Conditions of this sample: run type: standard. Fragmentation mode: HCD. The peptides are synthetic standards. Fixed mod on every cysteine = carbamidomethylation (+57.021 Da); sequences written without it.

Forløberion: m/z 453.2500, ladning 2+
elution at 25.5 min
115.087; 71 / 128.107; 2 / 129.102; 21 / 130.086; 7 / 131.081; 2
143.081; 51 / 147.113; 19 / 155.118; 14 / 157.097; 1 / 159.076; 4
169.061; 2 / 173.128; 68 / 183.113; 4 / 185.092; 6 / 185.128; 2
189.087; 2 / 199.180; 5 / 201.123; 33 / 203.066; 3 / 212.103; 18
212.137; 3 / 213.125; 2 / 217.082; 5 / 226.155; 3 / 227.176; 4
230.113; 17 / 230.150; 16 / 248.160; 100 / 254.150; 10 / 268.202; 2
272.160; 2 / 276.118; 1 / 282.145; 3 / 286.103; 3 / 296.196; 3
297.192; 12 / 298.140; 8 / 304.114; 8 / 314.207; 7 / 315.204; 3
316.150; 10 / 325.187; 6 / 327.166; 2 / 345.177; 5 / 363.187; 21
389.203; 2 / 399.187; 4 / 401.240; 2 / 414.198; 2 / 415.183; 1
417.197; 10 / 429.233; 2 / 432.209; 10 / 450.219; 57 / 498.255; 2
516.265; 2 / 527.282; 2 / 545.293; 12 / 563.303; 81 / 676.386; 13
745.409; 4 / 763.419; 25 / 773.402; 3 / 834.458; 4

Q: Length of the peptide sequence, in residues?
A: It has 9 residues.

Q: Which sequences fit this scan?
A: AASILSDTK (prob. 99%)

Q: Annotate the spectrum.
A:
248.160 y2
563.303 y5
115.087 a2
173.128 internal-SI-CO
450.219 y4
143.081 b2
201.123 internal-SI
763.419 y7
129.102 y1-H2O
363.187 y3
147.113 y1
212.103 b3-H2O
230.113 b3
230.150 y2-H2O
676.386 y6
545.293 y5-H2O
316.150 internal-LSD
432.209 y4-H2O
417.197 internal-LSDT
254.150 internal-ASI-H2O
298.140 internal-LSD-H2O
304.114 internal-SDT
314.207 internal-SIL
130.086 y1-NH3
325.187 b4-H2O
345.177 y3-H2O
199.180 internal-IL-CO
217.082 internal-DT
159.076 internal-AS
183.113 internal-SI-H2O
227.176 internal-IL
745.409 y7-H2O
834.458 y8
286.103 internal-SDT-H2O
203.066 internal-SD
296.196 internal-SIL-H2O
272.160 internal-ASI
189.087 internal-DT-CO
131.081 internal-AS-CO
429.233 internal-ILSD
401.240 internal-SILS

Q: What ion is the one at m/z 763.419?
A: m/z: 763.419 | Ion: y7 | Description: the last 7 residues (SILSDTK), charge 1+

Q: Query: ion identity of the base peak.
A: Ion y2 is the peak at m/z 248.160: the last 2 residues (TK), charge 1+.